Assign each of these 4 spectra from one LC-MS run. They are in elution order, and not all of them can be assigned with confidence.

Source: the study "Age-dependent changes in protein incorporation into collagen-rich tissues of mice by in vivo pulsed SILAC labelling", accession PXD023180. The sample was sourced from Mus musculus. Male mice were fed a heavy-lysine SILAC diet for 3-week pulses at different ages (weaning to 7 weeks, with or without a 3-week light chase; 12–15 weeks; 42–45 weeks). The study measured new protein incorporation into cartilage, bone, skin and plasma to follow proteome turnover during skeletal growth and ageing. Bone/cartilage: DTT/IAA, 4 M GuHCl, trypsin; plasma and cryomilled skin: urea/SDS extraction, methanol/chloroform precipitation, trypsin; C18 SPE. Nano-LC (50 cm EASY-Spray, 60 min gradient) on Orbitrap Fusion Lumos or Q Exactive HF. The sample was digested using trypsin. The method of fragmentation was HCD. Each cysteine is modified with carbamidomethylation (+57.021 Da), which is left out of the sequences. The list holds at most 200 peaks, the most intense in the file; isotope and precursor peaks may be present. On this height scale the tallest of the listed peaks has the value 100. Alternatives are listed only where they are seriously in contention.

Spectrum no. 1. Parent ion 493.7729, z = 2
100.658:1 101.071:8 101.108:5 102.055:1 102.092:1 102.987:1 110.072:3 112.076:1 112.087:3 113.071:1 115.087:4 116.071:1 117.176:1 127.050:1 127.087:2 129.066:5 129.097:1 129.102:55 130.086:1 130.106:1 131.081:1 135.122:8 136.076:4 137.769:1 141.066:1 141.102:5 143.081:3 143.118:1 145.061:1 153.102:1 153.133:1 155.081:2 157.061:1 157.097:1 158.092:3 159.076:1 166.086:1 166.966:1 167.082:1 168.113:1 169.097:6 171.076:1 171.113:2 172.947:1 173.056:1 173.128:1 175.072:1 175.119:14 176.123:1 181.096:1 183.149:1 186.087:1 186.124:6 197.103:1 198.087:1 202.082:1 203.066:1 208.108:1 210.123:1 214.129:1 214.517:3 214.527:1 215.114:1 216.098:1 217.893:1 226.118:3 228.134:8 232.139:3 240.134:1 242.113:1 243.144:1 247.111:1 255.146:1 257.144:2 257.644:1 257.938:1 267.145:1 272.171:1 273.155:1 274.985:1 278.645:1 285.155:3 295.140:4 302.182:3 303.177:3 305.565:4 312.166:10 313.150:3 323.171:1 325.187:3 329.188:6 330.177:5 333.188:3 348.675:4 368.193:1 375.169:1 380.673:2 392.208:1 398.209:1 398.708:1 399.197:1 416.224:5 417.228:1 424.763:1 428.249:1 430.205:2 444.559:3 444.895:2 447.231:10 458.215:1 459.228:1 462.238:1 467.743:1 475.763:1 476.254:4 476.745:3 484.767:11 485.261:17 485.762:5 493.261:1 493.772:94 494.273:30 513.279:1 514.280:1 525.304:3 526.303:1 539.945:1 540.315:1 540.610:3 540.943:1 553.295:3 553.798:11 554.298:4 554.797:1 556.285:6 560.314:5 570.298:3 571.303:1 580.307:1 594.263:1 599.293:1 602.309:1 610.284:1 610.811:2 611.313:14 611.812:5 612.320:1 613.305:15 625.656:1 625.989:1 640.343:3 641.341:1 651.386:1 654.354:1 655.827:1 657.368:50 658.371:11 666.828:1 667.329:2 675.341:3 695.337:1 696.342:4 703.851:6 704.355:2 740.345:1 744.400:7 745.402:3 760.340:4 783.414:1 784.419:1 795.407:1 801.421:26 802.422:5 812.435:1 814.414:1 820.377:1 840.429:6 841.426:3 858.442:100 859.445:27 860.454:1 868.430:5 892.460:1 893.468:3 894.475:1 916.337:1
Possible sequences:
  KGGSPLNTGR [0.99]
What each peak is: 101.108 (a1), 112.087 (imm. R-NH3), 127.050 (internal-GS-H2O), 131.081 (internal-TG-CO), 141.066 (internal-TG-H2O), 145.061 (internal-GS), 158.092 (y1-NH3), 159.076 (internal-TG), 168.113 (b2-H2O), 169.097 (b2-NH3), 175.119 (y1), 176.123 (y1 isotope), 186.124 (b2), 198.087 (internal-NT-H2O), 202.082 (internal-GGS), 214.129 (y2-H2O), 215.114 (y2-NH3), 216.098 (internal-NT), 226.118 (b3-NH3), 228.134 (internal-LN), 232.139 (y2), 242.113 (internal-GSP), 243.144 (b3), 302.182 (a4), 312.166 (b4-H2O), 313.150 (b4-NH3), 325.187 (internal-PLN), 329.188 (y6++), 330.177 (b4), 333.188 (y3), 392.208 (y8-H2O++), 430.205 (y4-NH3), 447.231 (y4), 484.767 (precursor-H2O++), 485.261 (precursor-NH3++), 485.762 (precursor-NH3++ isotope), 493.772 (precursor++), 494.273 (precursor++ isotope), 540.315 (b6), 560.314 (y5), 640.343 (y6-NH3), 641.341 (y6-NH3 isotope), 654.354 (b7), 657.368 (y6), 658.371 (y6 isotope), 744.400 (y7), 745.402 (y7 isotope), 783.414 (y8-H2O), 795.407 (b9-NH3), 801.421 (y8), 802.422 (y8 isotope), 840.429 (y9-H2O), 841.426 (y9-H2O isotope), 858.442 (y9), 859.445 (y9 isotope), 860.454 (y9 2nd isotope)

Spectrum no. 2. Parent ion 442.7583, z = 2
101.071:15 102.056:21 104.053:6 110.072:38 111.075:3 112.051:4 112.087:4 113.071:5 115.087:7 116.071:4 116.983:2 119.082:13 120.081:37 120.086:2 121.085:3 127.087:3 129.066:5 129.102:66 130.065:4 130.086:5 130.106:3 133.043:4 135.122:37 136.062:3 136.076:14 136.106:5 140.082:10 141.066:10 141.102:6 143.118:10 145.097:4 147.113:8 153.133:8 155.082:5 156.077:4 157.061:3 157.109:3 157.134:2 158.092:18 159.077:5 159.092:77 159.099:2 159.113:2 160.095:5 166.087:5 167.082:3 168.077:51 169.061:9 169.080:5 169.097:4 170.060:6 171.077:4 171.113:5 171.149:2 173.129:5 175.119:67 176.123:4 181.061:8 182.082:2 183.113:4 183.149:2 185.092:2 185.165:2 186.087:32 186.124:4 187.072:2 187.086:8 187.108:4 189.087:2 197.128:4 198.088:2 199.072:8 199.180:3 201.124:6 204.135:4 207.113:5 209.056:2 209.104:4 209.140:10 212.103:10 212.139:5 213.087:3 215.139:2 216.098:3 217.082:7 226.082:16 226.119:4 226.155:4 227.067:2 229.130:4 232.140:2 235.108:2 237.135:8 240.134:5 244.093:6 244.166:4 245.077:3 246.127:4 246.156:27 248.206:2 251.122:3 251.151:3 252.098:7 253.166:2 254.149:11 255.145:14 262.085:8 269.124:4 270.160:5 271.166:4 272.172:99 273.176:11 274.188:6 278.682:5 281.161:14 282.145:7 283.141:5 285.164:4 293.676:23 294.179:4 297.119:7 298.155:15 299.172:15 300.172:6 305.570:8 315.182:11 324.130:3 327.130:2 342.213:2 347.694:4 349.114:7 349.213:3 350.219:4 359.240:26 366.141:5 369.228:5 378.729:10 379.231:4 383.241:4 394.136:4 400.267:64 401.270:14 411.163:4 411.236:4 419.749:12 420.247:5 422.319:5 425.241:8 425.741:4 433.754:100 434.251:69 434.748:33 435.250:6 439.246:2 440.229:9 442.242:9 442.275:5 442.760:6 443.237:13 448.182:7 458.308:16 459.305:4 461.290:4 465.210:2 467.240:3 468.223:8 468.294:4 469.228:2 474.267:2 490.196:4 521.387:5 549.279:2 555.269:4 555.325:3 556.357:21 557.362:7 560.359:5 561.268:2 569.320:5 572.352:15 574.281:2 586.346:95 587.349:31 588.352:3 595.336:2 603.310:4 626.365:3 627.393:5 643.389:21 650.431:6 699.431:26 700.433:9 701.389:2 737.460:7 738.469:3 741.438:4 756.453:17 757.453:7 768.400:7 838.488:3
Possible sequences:
  QGIWKPR [0.99]
What each peak is: 101.071 (a1), 112.087 (imm. R-NH3), 143.118 (internal-GI-CO), 157.109 (y1-H2O), 158.092 (a2), 159.092 (imm. W), 160.095 (imm. W isotope), 168.077 (b2-H2O), 169.061 (b2-NH3), 169.080 (b2-H2O isotope), 171.113 (internal-GI), 175.119 (y1), 176.123 (y1 isotope), 186.087 (b2), 226.155 (internal-KP), 255.145 (y2-NH3), 272.172 (y2), 273.176 (y2 isotope), 281.161 (b3-H2O), 282.145 (b3-NH3), 285.164 (y4-NH3++), 293.676 (y4++), 294.179 (y4++ isotope), 299.172 (b3), 300.172 (internal-IW), 315.182 (internal-WK), 350.219 (y5++), 378.729 (y6++), 379.231 (y6++ isotope), 383.241 (y3-NH3), 400.267 (y3), 401.270 (y3 isotope), 433.754 (precursor-H2O++), 434.251 (precursor-H2O++ isotope), 442.760 (precursor++), 467.240 (b4-H2O), 468.223 (b4-NH3), 469.228 (b4-NH3 isotope), 569.320 (y4-NH3), 586.346 (y4), 587.349 (y4 isotope), 588.352 (y4 2nd isotope), 595.336 (b5-H2O), 699.431 (y5), 700.433 (y5 isotope), 756.453 (y6), 757.453 (y6 isotope)

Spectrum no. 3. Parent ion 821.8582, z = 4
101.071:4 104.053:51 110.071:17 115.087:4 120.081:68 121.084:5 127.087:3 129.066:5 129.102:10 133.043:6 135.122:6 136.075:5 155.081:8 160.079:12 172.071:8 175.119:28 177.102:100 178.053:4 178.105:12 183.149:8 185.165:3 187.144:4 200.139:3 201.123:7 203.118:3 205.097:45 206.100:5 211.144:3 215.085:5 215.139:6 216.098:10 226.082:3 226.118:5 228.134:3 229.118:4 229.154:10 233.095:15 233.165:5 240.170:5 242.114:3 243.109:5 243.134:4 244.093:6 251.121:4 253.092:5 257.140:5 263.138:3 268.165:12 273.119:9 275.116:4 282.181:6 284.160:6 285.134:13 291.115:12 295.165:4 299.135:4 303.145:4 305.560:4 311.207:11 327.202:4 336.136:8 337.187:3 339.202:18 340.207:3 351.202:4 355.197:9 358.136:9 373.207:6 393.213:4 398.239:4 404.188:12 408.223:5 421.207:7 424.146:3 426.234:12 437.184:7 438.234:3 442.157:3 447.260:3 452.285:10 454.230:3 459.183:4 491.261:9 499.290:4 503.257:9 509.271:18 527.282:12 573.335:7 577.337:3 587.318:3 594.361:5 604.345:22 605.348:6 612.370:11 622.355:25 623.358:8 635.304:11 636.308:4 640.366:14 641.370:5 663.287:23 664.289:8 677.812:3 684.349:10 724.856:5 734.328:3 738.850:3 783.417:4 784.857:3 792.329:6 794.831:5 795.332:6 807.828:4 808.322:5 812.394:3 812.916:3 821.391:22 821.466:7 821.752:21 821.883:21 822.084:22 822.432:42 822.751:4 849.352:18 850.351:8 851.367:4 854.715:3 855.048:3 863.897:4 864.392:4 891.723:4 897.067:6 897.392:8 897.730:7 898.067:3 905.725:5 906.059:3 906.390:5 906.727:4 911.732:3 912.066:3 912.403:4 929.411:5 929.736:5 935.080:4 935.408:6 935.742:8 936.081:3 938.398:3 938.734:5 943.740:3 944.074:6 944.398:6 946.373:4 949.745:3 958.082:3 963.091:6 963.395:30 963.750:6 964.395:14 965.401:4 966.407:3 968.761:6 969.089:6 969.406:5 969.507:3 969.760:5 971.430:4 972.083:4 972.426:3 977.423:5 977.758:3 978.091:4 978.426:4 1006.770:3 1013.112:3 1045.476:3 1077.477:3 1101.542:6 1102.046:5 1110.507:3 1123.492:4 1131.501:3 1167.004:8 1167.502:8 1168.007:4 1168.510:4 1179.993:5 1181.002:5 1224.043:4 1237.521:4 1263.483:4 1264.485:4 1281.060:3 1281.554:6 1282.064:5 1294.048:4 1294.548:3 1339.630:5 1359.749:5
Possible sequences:
  GFMTN[Deamidated]GADIDECKVIHDVCRNGECVNDR as its M+2 isotope [0.75]
  GFMTNGADIDECKVIHDVCRN[Deamidated]GECVNDR as its M+2 isotope [0.10]
What each peak is for the leading candidate: 101.071 (internal-GA-CO), 104.053 (imm. M), 110.071 (imm. H), 120.081 (imm. F), 121.084 (imm. F isotope), 129.066 (internal-GA), 133.043 (imm. C(cam)), 172.071 (internal-NG), 175.119 (y1), 177.102 (a2), 178.105 (a2 isotope), 201.123 (internal-DI-CO), 205.097 (b2), 206.100 (b2 isotope), 215.085 (internal-MT-H2O), 229.118 (internal-DI), 233.095 (internal-MT), 244.093 (internal-N[Deamidated]GA), 253.092 (internal-HD), 273.119 (y2-NH3), 336.136 (b3), 404.188 (y3), 437.184 (b4), 503.257 (y4), 663.287 (y5), 664.289 (y5 isotope), 792.329 (y6), 849.352 (y7), 850.351 (y7 isotope), 946.373 (y8-NH3), 963.395 (y8), 964.395 (y8 isotope), 965.401 (y8 2nd isotope), 966.407 (y8 3rd isotope), 1237.521 (b22-NH3++)

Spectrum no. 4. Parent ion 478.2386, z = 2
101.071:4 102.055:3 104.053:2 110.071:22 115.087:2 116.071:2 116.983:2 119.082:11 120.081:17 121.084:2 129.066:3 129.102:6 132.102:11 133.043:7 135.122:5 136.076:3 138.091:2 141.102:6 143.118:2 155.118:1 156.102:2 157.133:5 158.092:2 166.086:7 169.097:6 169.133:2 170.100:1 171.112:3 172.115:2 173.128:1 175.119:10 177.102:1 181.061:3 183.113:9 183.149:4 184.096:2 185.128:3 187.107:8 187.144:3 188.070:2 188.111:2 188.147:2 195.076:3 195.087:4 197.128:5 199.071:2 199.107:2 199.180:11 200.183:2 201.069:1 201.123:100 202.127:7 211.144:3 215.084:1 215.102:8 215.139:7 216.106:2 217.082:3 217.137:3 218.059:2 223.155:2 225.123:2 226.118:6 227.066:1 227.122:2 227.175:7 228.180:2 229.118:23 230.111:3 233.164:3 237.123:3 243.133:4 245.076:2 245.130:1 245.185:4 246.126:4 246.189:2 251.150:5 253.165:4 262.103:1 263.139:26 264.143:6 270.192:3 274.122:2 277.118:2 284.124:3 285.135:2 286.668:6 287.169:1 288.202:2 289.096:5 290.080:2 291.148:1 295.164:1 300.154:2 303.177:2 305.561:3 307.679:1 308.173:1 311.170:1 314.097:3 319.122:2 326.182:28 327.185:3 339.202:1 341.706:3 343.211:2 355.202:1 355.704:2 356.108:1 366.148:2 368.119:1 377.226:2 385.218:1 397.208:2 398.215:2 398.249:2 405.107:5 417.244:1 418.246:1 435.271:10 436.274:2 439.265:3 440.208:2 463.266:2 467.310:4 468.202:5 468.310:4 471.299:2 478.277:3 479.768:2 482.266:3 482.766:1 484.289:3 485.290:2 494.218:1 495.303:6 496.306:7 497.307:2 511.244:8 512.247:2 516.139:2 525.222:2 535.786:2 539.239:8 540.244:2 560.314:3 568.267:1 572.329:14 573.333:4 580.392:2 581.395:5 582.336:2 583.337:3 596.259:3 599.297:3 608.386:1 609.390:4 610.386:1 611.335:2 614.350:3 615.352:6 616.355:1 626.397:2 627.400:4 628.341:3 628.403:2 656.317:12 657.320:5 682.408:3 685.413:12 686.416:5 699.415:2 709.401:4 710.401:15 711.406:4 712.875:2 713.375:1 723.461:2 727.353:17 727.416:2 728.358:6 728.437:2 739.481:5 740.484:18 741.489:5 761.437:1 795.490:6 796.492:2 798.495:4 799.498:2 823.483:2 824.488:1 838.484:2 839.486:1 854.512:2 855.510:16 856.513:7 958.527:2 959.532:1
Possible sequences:
  DLAGCIHGL [0.99]
What each peak is: 110.071 (imm. H), 132.102 (y1), 133.043 (imm. C(cam)), 171.112 (y2-H2O), 201.123 (a2), 202.127 (a2 isotope), 229.118 (b2), 289.096 (internal-AGC), 300.154 (b3), 308.173 (y3-H2O), 326.182 (y3), 327.185 (y3 isotope), 439.265 (y4), 468.202 (internal-GCIH), 599.297 (y5), 656.317 (y6), 657.320 (y6 isotope), 727.353 (y7), 728.358 (y7 isotope)